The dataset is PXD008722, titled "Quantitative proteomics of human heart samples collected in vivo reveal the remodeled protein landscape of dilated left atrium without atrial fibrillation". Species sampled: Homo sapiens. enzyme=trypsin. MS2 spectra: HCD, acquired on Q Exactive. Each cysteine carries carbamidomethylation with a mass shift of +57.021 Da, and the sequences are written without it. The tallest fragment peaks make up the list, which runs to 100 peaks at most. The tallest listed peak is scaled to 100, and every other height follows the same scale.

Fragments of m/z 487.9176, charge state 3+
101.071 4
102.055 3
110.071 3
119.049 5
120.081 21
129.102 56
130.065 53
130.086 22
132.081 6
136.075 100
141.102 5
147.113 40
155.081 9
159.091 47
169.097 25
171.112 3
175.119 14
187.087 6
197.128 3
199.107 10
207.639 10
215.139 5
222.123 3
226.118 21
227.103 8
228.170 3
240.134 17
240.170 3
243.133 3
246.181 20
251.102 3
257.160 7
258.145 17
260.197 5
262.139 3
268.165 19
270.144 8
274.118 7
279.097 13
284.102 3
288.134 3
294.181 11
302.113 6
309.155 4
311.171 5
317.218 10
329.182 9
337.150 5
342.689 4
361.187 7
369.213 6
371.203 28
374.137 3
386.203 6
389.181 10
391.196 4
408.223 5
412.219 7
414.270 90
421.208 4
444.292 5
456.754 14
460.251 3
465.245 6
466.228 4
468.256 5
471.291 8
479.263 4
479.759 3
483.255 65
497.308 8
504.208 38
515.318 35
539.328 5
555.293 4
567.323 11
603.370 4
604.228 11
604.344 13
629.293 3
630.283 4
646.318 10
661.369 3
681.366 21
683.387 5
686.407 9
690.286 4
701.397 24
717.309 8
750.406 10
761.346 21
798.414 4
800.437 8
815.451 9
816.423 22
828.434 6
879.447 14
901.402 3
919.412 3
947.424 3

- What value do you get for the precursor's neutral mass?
  It is 1460.731 Da, since (m/z − 1.00728) × 3 gives that value.

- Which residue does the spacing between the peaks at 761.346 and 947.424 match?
  A gap of 186.078 fits tryptophan (W), residue mass 186.079.

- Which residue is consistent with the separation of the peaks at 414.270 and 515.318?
  Peak-to-peak difference 101.048; matches threonine (T), residue mass 101.048.

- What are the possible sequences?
    KEPGAYDWTPAVK, probability 99%

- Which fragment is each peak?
  147.113 → y1 +K
246.181 → y2 +V
317.218 → y3 +A
414.270 → y4 +P
207.639 → y4 2+
515.318 → y5 +T
701.397 → y6 +W
816.423 → y7 +D
258.145 → b2 +KE
412.219 → b4 +PG
483.255 → b5 +A
646.318 → b6 +Y
761.346 → b7 +D
947.424 → b8 +W
129.102 → y1-H2O
130.086 → y1-NH3
228.170 → y2-H2O
497.308 → y5-H2O
683.387 → y6-H2O
342.689 → y6-NH3 2+
798.414 → y7-H2O
240.134 → b2-H2O
169.097 → b3-H2O 2+
465.245 → b5-H2O
466.228 → b5-NH3
629.293 → b6-NH3
155.081 → PG internal
171.112 → AV internal
199.107 → TP internal
226.118 → PGA internal
227.103 → EP internal
251.102 → YD-CO internal
268.165 → PAV internal
270.144 → TPA internal
274.118 → DW-CO internal
279.097 → YD internal
288.134 → WT internal
302.113 → DW internal
369.213 → TPAV internal
389.181 → PGAY internal
504.208 → PGAYD internal
690.286 → PGAYDW internal
102.055 → immonium E
136.075 → immonium Y
159.091 → immonium W

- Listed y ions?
  y1, y2, y3, y4, y5, y6 and y7.

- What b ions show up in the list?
  b2, b4, b5, b6, b7 and b8.

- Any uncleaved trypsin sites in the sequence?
  1 missed, following K1.

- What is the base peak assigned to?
  m/z 136.075 = immonium Y; the immonium ion of tyrosine.